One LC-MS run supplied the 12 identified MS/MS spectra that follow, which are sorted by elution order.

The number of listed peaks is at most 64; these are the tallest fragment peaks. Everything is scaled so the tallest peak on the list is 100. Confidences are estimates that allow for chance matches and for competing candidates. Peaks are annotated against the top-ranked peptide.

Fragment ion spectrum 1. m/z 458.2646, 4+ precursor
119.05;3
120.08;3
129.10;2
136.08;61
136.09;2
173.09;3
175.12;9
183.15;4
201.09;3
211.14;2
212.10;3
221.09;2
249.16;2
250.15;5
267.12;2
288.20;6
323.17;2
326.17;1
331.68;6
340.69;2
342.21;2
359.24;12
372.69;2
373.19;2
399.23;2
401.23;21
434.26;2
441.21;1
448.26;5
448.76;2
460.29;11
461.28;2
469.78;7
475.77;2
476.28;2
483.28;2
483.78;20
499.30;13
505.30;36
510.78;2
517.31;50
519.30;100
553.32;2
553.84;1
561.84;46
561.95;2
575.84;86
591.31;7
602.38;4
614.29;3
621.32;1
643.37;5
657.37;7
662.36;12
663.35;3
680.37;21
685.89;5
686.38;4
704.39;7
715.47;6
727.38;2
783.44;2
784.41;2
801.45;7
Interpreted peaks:
Y immonium 136.08
int TA 173.09
y1+ 175.12
int EA 201.09
int YG 221.09
y5-H2O++ 250.15
y2+ 288.20
y6-H2O++ 331.68
y6++ 340.69
y3-NH3+ 342.21
y3+ 359.24
b3+ 399.23
b8++ 448.26
y4+ 460.29
b9++ 483.78
y5-H2O+ 499.30
b10-NH3++ 510.78
y5+ 517.31
b10++ 519.30
b11++ 575.84
b12++ 657.37
y6-H2O+ 662.36
y6+ 680.37
b13++ 685.89
Best candidate: RIEARPTAAALYGTALR
Conf.: near certain
Other possibilities: -
Likely also present: IPLDISTR [z=2] - b2+ 211.14, y4+ 476.28, y5+ 591.31, y6+ 704.39, y7+ 801.45

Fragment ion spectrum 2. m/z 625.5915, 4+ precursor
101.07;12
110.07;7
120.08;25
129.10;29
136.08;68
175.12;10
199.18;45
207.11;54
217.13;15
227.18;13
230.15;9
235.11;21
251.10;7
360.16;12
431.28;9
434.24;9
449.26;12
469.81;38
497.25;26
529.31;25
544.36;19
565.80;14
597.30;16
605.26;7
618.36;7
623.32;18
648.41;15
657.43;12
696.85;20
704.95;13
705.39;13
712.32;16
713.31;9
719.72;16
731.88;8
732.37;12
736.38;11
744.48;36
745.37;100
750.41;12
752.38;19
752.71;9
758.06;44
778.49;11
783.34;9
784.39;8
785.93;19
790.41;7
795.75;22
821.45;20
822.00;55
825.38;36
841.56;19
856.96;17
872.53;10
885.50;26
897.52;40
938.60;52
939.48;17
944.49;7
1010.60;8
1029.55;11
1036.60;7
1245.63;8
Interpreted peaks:
F immonium 120.08
a2+ 129.10
y1+ 175.12
int PFD 360.16
b9++ 449.26
y14+++ 497.25
y5+ 529.31
y11++ 565.80
y12++ 623.32
y13++ 696.85
y14-H2O++ 736.38
y14++ 745.37
y8+ 885.50
b9+ 897.52
b10+ 1010.60
y10+ 1029.55
y12+ 1245.63
Best candidate: VGITVNKNAIPFDTGSPMKPSGIR
Conf.: very likely
Other possibilities: -

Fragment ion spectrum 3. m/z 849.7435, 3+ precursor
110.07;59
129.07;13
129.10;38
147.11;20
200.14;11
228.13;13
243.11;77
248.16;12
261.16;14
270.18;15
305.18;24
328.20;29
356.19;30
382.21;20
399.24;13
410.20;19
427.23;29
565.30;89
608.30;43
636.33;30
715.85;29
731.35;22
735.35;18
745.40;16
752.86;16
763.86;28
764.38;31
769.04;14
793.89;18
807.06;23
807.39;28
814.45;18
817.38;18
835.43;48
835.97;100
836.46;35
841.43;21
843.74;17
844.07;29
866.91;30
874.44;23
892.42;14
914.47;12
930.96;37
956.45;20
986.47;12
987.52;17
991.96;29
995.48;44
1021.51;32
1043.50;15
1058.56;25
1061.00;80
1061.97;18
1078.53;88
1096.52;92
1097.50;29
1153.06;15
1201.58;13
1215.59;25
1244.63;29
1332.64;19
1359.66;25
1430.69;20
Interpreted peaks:
H immonium 110.07
b2+ 129.07
y1-H2O+ 129.10
y1+ 147.11
int NL-CO 200.14
int NL 228.13
b3+ 243.11
y2+ 248.16
y3+ 305.18
a4+ 328.20
b4+ 356.19
a5+ 399.24
b5-NH3+ 410.20
b5+ 427.23
y5+ 565.30
y11++ 608.30
y6+ 636.33
b14++ 735.35
y14++ 752.86
b15++ 763.86
y21+++ 769.04
y15++ 817.38
y8+ 835.43
precursor-H2O+++ 843.74
precursor-NH3+++ 844.07
y16++ 866.91
b17++ 892.42
b9+ 914.47
y17++ 930.96
b18++ 956.45
y18-H2O++ 986.47
b19++ 991.96
y18++ 995.48
y9+ 1021.51
y19++ 1061.00
y10+ 1078.53
y20++ 1096.52
y21++ 1153.06
b12+ 1201.58
y11+ 1215.59
Best candidate: GANLAMEKVEASMHGWAQAPYGTK
Conf.: near certain
Other possibilities: -
Likely also present: LGVADGEALEHSFLNK [z=2] - y2+ 261.16, b3+ 270.18, y6+ 745.40, y7+ 874.44, y8+ 987.52, y9+ 1058.56, y11+ 1244.63, y12+ 1359.66, y13+ 1430.69

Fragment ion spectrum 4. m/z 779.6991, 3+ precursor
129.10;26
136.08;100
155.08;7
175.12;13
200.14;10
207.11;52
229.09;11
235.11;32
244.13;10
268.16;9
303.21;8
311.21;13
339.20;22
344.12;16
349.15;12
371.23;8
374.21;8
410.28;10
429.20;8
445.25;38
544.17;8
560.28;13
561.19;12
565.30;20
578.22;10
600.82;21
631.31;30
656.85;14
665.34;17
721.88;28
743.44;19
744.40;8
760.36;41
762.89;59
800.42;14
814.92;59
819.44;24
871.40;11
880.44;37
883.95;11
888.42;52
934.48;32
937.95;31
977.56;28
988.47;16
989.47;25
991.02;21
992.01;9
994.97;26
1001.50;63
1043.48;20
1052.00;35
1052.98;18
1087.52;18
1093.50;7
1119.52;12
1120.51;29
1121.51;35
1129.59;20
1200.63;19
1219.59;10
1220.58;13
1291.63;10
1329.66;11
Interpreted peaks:
Y immonium 136.08
y1+ 175.12
int AK 200.14
a2+ 207.11
int NN 229.09
b2+ 235.11
int NND 344.12
b3+ 349.15
y4+ 374.21
int ADLE 429.20
y5+ 445.25
y6+ 560.28
y11++ 565.30
b5+ 578.22
y12++ 600.82
y7+ 631.31
y13++ 665.34
y14++ 721.88
y8+ 760.36
y16++ 814.92
y17++ 880.44
y9+ 888.42
y18++ 937.95
y19++ 994.97
y10+ 1001.50
y20-NH3++ 1043.48
y20++ 1052.00
y21++ 1087.52
y11+ 1129.59
y12+ 1200.63
y13+ 1329.66
Best candidate: YANNDMADLEAKLQEADAAGAR
Conf.: near certain
Other possibilities: -

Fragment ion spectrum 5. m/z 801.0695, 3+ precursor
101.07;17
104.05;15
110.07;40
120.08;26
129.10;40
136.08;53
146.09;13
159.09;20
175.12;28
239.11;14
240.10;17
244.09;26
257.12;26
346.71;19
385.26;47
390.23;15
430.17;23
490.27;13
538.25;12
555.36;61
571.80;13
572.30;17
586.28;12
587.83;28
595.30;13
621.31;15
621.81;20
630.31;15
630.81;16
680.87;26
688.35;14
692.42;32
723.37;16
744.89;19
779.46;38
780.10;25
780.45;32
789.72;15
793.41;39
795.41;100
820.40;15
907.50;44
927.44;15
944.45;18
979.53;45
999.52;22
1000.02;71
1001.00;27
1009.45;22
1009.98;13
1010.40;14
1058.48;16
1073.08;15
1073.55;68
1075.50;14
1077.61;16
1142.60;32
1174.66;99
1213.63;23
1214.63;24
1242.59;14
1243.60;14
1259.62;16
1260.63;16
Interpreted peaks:
a1+ 101.07
M immonium 104.05
H immonium 110.07
F immonium 120.08
Y immonium 136.08
y1+ 175.12
b2-H2O+ 239.11
b2-NH3+ 240.10
b2+ 257.12
y6++ 346.71
y3+ 385.26
y7++ 390.23
y9++ 490.27
b9++ 538.25
y5+ 555.36
y10++ 571.80
y10++ 13C 572.30
b10-NH3++ 586.28
b11-H2O++ 621.31
b11-H2O++ 13C 621.81
b11++ 630.31
b11++ 13C 630.81
y6+ 692.42
b8-NH3+ 927.44
y9+ 979.53
y18++ 999.52
b9-NH3+ 1058.48
b9+ 1075.50
y10+ 1142.60
y11+ 1213.63
y11+ 13C 1214.63
b11-NH3+ 1242.59
b11-NH3+ 13C 1243.60
b11+ 1259.62
b11+ 13C 1260.63
Best candidate: QQFPGRTEMIAYAESHGIPIR
Conf.: very likely
Other possibilities: -

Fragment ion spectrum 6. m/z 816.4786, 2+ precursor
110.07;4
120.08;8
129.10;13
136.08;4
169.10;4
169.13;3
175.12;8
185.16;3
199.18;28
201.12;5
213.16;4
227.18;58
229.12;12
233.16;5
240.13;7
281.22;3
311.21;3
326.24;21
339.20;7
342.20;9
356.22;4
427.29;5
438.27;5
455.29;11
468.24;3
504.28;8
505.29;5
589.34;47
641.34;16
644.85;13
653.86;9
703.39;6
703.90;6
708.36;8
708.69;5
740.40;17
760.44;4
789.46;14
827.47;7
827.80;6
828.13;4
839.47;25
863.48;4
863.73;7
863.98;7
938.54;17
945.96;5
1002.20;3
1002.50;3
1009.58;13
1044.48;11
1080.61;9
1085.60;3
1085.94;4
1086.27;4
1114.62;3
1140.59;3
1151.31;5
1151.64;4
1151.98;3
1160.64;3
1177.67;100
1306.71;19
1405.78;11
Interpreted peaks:
H immonium 110.07
int PA 169.10
y1+ 175.12
int LV-CO 185.16
a2+ 199.18
int SL 201.12
int LV 213.16
b2+ 227.18
int VE 229.12
int PAA 240.13
b3+ 326.24
int PAAV 339.20
int LVE 342.20
a4+ 427.29
int PAAVV 438.27
b4+ 455.29
y4+ 504.28
y9++ 505.29
y11++ 589.34
y5+ 641.34
y12-H2O++ 644.85
y12++ 653.86
y13++ 703.39
y13++ 13C 703.90
y6+ 740.40
y7+ 839.47
y8+ 938.54
y9+ 1009.58
y10+ 1080.61
y11-NH3+ 1160.64
y11+ 1177.67
y12+ 1306.71
y13+ 1405.78
Best candidate: ILVEPAAVVVHSLER
Conf.: near certain
Other possibilities: -

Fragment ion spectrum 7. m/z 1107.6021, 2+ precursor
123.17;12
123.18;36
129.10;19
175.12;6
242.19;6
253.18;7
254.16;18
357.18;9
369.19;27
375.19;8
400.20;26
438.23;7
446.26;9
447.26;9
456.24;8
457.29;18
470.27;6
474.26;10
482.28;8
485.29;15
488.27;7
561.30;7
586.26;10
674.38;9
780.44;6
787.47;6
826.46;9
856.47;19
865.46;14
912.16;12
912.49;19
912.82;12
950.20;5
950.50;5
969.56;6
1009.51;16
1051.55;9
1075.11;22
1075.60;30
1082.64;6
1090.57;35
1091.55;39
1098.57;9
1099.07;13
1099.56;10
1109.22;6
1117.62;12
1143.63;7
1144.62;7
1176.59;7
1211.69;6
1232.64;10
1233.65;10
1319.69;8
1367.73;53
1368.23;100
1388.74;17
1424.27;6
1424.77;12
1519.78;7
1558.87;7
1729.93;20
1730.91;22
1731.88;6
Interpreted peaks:
y1-H2O+ 129.10
b2+ 242.19
y5+ 447.26
a4+ 457.29
b4+ 485.29
y6+ 561.30
y7+ 674.38
y8+ 787.47
b7+ 826.46
y18-H2O++ 856.47
y18++ 865.46
precursor-NH3++ 1099.07
y12+ 1117.62
y13+ 1232.64
y15+ 1388.74
y16+ 1519.78
y18+ 1729.93
Best candidate: IKGWPLMGVDSGSVILNGSGVK
Conf.: very likely
Other possibilities: -

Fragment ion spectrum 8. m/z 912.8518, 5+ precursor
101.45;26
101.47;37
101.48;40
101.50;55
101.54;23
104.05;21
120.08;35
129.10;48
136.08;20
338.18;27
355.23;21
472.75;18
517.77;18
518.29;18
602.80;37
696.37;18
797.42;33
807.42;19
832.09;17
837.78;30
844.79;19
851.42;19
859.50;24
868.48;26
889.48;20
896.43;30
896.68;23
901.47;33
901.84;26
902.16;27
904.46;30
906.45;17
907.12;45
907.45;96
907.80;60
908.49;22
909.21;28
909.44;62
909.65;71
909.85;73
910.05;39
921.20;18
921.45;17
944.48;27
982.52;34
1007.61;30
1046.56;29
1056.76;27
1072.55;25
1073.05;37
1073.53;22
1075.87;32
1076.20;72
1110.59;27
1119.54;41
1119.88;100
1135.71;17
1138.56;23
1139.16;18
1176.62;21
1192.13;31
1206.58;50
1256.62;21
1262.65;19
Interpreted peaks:
M immonium 104.05
F immonium 120.08
Y immonium 136.08
y2+ 338.18
y7++ 472.75
b9++ 517.77
y9++ 602.80
y5+ 696.37
y6+ 797.42
precursor-NH3^5 909.44
precursor-NH3^5 13C 909.65
precursor-NH3^5 13C2 909.85
precursor-NH3^5 13C3 910.05
y14++ 921.45
y7+ 944.48
b28+++ 1075.87
b28+++ 13C 1076.20
b29+++ 1119.54
b29+++ 13C 1119.88
y28+++ 1138.56
b11+ 1262.65
Best candidate: GRELHLEQALDSIGEFRELSQRPGYLTEMPYFTTKEYR
Conf.: very likely
Other possibilities: -

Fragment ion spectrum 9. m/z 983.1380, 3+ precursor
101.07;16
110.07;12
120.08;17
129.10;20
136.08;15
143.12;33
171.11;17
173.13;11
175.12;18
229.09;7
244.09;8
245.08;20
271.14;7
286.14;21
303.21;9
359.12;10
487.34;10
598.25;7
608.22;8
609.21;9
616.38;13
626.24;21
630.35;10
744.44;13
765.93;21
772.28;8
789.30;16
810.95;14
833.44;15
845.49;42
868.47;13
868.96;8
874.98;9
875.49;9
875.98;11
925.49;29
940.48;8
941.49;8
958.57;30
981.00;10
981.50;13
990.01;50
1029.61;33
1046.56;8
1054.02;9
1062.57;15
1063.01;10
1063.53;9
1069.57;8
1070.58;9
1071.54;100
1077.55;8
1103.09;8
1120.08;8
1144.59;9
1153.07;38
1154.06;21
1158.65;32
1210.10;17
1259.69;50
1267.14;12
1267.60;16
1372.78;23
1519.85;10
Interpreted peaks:
Q immonium 101.07
F immonium 120.08
Y immonium 136.08
a2+ 143.12
b2+ 171.11
y1+ 175.12
int NN 229.09
int EN 244.09
int DE 245.08
b3+ 286.14
y2+ 303.21
y4+ 487.34
y5+ 616.38
b6-NH3+ 626.24
y11++ 630.35
y6+ 744.44
b7-NH3+ 789.30
y14++ 810.95
y7+ 845.49
y15++ 868.47
y16++ 925.49
y8+ 958.57
y17-H2O++ 981.00
y17-NH3++ 981.50
y17++ 990.01
y9+ 1029.61
y18++ 1071.54
y19++ 1153.07
y10+ 1158.65
y20++ 1210.10
y11+ 1259.69
y12+ 1372.78
y13+ 1519.85
Best candidate: GLDENNYYENDTFLTEALTQEALKR
Conf.: near certain
Other possibilities: -

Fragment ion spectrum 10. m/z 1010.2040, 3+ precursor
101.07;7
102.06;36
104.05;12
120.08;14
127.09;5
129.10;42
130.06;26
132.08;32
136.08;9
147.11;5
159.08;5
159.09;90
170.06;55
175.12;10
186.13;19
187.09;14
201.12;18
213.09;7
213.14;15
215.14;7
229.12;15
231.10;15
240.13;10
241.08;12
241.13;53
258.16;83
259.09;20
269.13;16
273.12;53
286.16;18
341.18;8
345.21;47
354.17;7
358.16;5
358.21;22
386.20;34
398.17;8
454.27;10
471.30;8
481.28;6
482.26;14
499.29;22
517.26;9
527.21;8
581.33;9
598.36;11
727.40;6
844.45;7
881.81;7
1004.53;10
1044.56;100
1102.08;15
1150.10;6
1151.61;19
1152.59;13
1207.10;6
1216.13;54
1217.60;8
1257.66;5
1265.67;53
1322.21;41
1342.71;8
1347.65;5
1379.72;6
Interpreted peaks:
Q immonium 101.07
E immonium 102.06
F immonium 120.08
y1-H2O+ 129.10
Y immonium 136.08
y1+ 147.11
b2+ 159.08
int VE-CO 201.12
int DP 213.09
int VE 229.12
b3+ 273.12
int DPK 341.18
y3+ 345.21
int EVE 358.16
a4+ 358.21
b4+ 386.20
a5+ 471.30
b5-H2O+ 481.28
b5-NH3+ 482.26
b5+ 499.29
y5+ 517.26
b6-NH3+ 581.33
b6+ 598.36
b7+ 727.40
precursor-NH3+++ 1004.53
y18++ 1044.56
y19++ 1102.08
y20++ 1151.61
y21++ 1216.13
y22++ 1265.67
y23++ 1322.21
b24++ 1342.71
y13-NH3+ 1379.72
Best candidate: TGNILVEVDPKYFRPAEVEQLLGDPTK
Conf.: very likely
Other possibilities: -

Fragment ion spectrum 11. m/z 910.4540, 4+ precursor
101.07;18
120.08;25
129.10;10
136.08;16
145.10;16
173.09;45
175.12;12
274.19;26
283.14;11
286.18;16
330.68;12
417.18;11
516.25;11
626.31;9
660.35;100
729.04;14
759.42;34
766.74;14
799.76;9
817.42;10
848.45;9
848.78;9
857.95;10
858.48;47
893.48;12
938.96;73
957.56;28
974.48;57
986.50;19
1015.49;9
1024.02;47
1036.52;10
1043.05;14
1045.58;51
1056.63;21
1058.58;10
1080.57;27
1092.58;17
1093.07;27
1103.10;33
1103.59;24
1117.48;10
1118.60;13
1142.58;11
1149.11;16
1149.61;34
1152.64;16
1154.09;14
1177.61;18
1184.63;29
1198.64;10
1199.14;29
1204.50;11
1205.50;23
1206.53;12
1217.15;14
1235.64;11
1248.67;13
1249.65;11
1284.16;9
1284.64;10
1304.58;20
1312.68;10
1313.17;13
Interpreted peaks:
Q immonium 101.07
F immonium 120.08
Y immonium 136.08
a2+ 145.10
b2+ 173.09
y1+ 175.12
y2+ 274.19
b3-H2O+ 283.14
y16+++ 626.31
y7+ 817.42
y16++ 938.96
y17++ 974.48
b8+ 1015.49
y18++ 1024.02
y19++ 1080.57
y20++ 1154.09
y22++ 1284.16
Best candidate: ATQYQFLYGPYFLVAPVYQETRADKEGNDVR
Conf.: very likely
Other possibilities: -
Likely also present: ELCAVVSPEGMFDYMK [z=2] - b4+ 417.18, b5+ 516.25, y9+ 1117.48, y10+ 1204.50

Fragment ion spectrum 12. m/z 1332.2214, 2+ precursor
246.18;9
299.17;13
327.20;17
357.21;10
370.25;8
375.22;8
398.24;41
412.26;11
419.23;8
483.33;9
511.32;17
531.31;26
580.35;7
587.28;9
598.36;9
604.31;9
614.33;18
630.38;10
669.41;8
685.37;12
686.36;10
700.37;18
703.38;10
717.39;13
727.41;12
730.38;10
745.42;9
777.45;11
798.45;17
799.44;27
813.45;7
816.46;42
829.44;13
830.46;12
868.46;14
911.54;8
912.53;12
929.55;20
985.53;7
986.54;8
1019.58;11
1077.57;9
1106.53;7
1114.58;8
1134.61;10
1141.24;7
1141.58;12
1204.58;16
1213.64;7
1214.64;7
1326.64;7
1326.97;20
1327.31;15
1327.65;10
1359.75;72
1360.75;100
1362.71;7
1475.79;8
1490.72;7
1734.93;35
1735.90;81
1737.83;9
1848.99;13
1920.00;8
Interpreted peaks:
y2+ 246.18
int NAL 299.17
b3+ 327.20
y3-H2O+ 357.21
a4+ 370.25
y3+ 375.22
b4+ 398.24
int ALSF 419.23
a5+ 483.33
b5+ 511.32
y5+ 531.31
b6-H2O+ 580.35
b6+ 598.36
y6+ 630.38
b7-H2O+ 727.41
b7+ 745.42
y7+ 777.45
b8-H2O+ 798.45
b8+ 816.46
b9-H2O+ 911.54
b9+ 929.55
y9+ 1019.58
y10+ 1134.61
y12+ 1359.75
y12+ 13C 1360.75
Best candidate: LVNALSFALPYDPKDLEFVGVEVK
Conf.: near certain
Other possibilities: -

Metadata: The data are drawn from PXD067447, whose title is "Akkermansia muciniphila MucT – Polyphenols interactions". The origin of the sample is Akkermansia muciniphila ATCC BAA-835. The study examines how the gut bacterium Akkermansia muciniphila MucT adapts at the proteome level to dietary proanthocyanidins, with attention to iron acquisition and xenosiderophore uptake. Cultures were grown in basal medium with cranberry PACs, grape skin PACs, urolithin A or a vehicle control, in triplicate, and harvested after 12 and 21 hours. Recorded for this sample: strain: MucT (ATCC BAA-835); material: cells; medium: basal medium; treatment: vehicle control; time: 21 h. Proteolysis was carried out with trypsin. Instrument: Orbitrap Exploris 480, HCD.